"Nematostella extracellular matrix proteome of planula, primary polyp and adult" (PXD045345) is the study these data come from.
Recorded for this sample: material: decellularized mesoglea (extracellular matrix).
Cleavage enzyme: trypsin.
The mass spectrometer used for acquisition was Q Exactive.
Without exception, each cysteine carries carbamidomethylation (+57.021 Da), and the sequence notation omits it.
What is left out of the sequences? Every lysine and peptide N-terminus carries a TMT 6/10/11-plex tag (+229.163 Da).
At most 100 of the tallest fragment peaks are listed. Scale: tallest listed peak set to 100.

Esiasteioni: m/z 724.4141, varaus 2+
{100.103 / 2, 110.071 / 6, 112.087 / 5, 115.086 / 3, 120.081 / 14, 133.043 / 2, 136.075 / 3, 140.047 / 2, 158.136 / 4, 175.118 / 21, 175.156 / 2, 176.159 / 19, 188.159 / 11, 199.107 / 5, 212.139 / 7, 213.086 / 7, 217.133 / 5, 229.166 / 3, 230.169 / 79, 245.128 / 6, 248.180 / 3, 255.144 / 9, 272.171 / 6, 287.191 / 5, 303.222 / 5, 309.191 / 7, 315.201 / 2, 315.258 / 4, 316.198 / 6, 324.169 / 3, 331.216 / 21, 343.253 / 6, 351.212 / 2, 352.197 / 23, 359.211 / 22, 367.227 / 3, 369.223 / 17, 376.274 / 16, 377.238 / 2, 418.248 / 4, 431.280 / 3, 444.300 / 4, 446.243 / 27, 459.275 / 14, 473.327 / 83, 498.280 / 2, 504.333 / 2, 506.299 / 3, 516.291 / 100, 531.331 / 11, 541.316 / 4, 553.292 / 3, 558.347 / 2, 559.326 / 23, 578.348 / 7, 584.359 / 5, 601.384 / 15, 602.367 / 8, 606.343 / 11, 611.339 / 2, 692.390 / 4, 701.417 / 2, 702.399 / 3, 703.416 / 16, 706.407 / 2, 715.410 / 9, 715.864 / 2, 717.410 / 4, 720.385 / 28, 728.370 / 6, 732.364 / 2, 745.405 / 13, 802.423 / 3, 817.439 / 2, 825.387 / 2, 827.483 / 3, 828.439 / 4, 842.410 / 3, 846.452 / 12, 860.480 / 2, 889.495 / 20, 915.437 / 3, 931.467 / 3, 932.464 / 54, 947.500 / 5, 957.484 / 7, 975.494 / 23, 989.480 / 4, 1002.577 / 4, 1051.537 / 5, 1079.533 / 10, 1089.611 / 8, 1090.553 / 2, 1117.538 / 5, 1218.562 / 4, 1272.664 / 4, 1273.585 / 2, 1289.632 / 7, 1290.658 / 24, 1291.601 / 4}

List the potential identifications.
  ESIWTEPK [0.99]

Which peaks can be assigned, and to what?
* 376.274 = y1+
* 473.327 = y2+
* 602.367 = y3+
* 703.416 = y4+
* 889.495 = y5+
* 1002.577 = y6+
* 1089.611 = y7+
* 359.211 = b1+
* 446.243 = b2+
* 559.326 = b3+
* 745.405 = b4+
* 846.452 = b5+
* 975.494 = b6+
* 584.359 = y3-H2O+
* 541.316 = b3-H2O+
* 828.439 = b5-H2O+
* 957.484 = b6-H2O+
* 331.216 = a1+
* 418.248 = a2+
* 531.331 = a3+
* 717.410 = a4+
* 947.500 = a6+
* 715.410 = precursor-H2O++
* 230.169 = intact tag